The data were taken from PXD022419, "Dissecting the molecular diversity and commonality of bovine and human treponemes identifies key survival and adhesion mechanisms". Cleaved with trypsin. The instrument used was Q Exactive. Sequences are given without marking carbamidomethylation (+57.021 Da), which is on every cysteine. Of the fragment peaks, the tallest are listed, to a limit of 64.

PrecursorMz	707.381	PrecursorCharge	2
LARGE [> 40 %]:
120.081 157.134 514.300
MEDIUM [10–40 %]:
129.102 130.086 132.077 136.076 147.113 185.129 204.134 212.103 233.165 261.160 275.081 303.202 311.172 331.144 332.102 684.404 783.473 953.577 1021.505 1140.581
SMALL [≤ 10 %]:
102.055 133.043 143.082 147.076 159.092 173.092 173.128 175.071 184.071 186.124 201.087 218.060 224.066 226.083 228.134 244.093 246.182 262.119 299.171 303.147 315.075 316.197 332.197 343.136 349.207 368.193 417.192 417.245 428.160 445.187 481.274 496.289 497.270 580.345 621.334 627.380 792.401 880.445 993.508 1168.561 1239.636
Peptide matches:
- LYRPFDASAFVK (confidence 0.90)
PTMs: none; Chemical formula: C68H100N16O17; Monoisotopic mass: 1412.7452 Da; Bonds covered: 4 of 11; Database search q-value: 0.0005; Precursor neutral mass: 1412.747 Da; Order taken from the database: L1-D6, A7-A9
Marked peaks:
120.08,imm(F)
129.10,y1-H2O
130.09,y1-NH3
136.08,imm(Y)
147.11,y1
246.18,y2
792.40,b6
993.51,a9
1021.51,b9
1140.58,a10
1168.56,b10
Looks chimeric with: AINCGIVGLPNVGK/2 at m/z 706.39, with b2 185.13, y2 204.13, b3 299.17, y3 303.20, y4 417.25, y5 514.30, y6 627.38, y7 684.40, y8 783.47, y10 953.58